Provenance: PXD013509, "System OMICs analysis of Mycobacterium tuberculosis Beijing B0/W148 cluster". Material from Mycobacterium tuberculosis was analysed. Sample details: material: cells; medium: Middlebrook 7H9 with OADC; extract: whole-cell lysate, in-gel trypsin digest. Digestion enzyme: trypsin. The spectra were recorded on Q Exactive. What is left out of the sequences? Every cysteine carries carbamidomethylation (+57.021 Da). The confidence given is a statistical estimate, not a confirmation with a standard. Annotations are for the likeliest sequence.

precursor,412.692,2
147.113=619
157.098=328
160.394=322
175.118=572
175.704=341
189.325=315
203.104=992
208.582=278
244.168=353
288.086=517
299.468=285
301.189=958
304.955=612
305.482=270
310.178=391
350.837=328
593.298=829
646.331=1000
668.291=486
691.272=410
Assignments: y1 +K at 147.113, y2 +Y at 310.178, y6 at 668.291, b2 +GV at 157.098
Peptide candidates:
#1 GVDGDAYK	very likely, 90%
Molecular formula: C35H53N9O14
Theoretical neutral mass: 823.3712 Da
Intensity explained: 18%
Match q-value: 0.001
Species: Mycobacterium tuberculosis
Neutral mass: 823.369 Da